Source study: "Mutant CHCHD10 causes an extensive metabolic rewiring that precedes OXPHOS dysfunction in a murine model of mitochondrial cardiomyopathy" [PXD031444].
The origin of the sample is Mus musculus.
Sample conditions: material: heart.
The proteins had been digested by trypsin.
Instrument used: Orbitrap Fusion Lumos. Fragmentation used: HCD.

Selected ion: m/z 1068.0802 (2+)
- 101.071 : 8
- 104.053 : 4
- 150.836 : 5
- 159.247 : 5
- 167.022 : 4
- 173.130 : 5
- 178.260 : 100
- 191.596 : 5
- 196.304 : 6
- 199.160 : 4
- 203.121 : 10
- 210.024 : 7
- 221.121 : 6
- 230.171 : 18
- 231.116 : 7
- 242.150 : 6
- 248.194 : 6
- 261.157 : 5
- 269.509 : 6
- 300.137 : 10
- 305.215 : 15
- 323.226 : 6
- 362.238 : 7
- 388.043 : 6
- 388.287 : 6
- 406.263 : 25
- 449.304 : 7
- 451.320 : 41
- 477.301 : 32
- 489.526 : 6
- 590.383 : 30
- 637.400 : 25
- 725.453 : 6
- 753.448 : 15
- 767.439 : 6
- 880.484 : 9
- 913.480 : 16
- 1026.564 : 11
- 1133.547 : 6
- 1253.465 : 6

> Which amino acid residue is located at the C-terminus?
Lysine, written K.

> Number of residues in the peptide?
12 residues in total.

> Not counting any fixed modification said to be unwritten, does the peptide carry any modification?
Yes. Modification(s): a TMTpro tag on the N-terminus, carbamidomethylation on C5 and a TMTpro tag on K12.

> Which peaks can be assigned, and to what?
451.320 [y1+]; 637.400 [y2+]; 880.484 [y4+]; 406.263 [b1+]; 477.301 [b2+]; 590.383 [b3+]; 753.448 [b4+]; 913.480 [b5+]; 1026.564 [b6+]; 449.304 [a2+]; 725.453 [a4+]; 101.071 [Imm-Q]; 305.215 [intact tag]

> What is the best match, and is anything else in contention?
(+304.21)-TAIYC(+57.02)LTQNEWK(+304.21) (confident)

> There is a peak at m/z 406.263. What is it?
At m/z 406.263 the ion is b1+, which denotes the first residue (T), charge 1+.

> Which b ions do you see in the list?
b1, b2, b3, b4, b5 and b6.

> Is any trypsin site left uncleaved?
Zero missed sites.